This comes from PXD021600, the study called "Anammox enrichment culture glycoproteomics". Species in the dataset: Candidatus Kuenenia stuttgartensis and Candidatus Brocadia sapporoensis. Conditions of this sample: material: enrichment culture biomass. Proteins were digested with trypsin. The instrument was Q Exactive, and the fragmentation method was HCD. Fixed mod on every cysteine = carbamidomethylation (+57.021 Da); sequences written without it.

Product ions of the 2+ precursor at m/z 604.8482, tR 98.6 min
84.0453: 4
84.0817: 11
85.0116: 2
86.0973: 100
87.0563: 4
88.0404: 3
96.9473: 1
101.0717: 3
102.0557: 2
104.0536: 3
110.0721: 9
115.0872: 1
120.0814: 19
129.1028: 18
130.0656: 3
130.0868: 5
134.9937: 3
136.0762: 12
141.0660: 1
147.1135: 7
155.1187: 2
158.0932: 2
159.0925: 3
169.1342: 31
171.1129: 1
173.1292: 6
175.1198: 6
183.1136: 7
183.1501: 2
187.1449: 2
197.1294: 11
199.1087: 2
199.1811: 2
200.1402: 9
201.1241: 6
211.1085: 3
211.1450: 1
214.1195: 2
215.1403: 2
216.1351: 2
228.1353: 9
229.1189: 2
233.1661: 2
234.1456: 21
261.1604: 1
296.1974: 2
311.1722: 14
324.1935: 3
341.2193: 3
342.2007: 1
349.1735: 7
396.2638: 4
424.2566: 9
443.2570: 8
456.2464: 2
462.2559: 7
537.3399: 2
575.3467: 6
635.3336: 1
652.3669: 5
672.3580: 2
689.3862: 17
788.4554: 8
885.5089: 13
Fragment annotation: y1+ +K at 147.1135, y2+ +S at 234.1456, y3+ +D at 349.1735, y4+ +L at 462.2559, y5+ +L at 575.3467, y6+ +N at 689.3862, y7+ +V at 788.4554, y8+ +P at 885.5089, y8++ at 443.2570, b2+ +(-17.03)-QV at 211.1085, b3+ +I at 324.1935, y1-H2O+ at 129.1028, y1-NH3+ at 130.0868, y2-H2O+ at 216.1351, y6-NH3+ at 672.3580, a1+ at 84.0453, a2+ at 183.1136, a3+ at 296.1974, internal PV-CO at 169.1342, internal IP-CO at 183.1501, internal PV at 197.1294, internal NL-CO at 200.1402, internal LD-CO at 201.1241, internal IP at 211.1450, internal VN at 214.1195, internal NL at 228.1353, internal LD at 229.1189, internal PVN at 311.1722, internal NLL at 341.2193, internal IPVN at 424.2566, internal NLLD at 456.2464, internal PVNLL at 537.3399, internal PVNLLD at 652.3669, imm K-NH3 at 84.0817, imm L/I at 86.0973, imm N at 87.0563, imm D at 88.0404, imm Q at 101.0717
Likeliest peptide: (-17.03)-QVIPVNLLDSK
How sure: firm, 99%
Alternatives: none
PTMs: cyclisation to pyroglutamate on the N-terminus | Elemental formula: C55H93N13O17 | Precursor mass error: +0.5 ppm | Bond coverage: 9 of 10 | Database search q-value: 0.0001 | Organism: Kuenenia stuttgartiensis | Order taken from the database: Q1-V2